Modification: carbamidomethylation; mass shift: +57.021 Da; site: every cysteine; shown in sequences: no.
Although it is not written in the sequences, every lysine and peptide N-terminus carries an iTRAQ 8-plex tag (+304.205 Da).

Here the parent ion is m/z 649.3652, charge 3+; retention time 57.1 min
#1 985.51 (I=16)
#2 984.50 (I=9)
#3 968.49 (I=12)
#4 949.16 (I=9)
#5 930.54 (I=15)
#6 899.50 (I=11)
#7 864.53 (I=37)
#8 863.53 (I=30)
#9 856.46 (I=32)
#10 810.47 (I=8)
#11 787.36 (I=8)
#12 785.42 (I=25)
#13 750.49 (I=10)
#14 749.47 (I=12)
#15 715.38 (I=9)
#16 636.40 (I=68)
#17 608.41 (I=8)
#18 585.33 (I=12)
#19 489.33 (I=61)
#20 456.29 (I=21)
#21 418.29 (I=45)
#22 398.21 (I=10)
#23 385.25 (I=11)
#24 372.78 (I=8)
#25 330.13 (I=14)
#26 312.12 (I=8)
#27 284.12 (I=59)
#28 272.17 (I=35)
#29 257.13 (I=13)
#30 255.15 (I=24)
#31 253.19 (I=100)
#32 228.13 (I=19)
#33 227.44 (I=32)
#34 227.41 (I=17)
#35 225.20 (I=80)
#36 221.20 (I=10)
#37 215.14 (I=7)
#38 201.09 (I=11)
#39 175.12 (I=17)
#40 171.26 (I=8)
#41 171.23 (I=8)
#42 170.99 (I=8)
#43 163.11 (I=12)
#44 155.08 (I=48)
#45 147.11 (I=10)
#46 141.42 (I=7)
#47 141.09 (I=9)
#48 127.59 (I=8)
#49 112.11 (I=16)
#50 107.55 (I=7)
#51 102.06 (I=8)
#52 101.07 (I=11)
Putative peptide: LAFLNVQAAEEALPR
Est. probability: 0.90
Runners-up: none in contention
Modified residues: only the fixed ones
Error: -10.4 ppm
Share of listed intensity explained: 40%
Bonds covered: 12 of 14
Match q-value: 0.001
Precursor neutral mass: 1945.074 Da
Order not fixed by the main ion series: L4-N5, A9-E10
Interpreted peaks: 636.40 b3; 489.33 b2; 418.29 b1; 272.17 y2; 856.46 y8; 863.53 b5; 785.42 y7; 255.15 y2-NH3; 456.29 y4; 175.12 y1; 330.13 AEE internal; 585.33 y5; 385.25 y3; 101.07 imm Q; 984.50 y9; 102.06 imm E; 608.41 a3

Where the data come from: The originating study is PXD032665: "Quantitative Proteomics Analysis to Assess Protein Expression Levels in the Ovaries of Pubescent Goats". Biological source: Capra hircus. Protease for the digest: trypsin. Data acquired on Q Exactive HF.